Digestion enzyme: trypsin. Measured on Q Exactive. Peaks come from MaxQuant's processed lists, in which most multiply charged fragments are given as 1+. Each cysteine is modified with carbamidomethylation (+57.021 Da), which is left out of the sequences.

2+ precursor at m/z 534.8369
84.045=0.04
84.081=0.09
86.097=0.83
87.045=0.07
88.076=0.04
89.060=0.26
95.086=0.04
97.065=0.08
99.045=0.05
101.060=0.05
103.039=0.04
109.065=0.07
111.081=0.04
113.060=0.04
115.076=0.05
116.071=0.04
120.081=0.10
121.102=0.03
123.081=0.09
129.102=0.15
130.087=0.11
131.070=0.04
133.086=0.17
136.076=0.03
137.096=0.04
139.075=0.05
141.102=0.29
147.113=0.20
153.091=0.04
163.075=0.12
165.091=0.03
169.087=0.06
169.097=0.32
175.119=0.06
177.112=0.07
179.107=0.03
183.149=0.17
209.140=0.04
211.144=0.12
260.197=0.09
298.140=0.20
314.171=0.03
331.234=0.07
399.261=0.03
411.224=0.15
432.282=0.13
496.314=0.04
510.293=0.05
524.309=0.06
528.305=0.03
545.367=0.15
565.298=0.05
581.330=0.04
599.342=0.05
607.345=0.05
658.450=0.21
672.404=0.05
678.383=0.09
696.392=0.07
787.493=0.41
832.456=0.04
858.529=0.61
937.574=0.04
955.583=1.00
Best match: IPAELLTALK - 99%
Modified residues: none | Elemental formula: C50H89N11O14 | Calculated monoisotopic mass: 1067.6590 Da | Share of listed intensity explained: 70% | Backbone bonds with an ion: 9 of 9 | Residues whose order the peaks leave open: none
Assigned peaks: y1 (147.113), y2 (260.197), y3 (331.234), y4 (432.282), y5 (545.367), y6 (658.450), y7 (787.493), y8 (858.529), y9 (955.583), b2 (211.144), b4 (411.224), b5 (524.309), y1-18 (129.102), y1-17 (130.087), y9-18 (937.574), a2 (183.149), a5 (496.314), int. PA-28 (141.102), int. PA (169.097), int. PAE (298.140), int. AEL (314.171), int. LLTA (399.261), immonium E-18 (84.045), immonium K-17 (84.081), immonium L/I (86.097)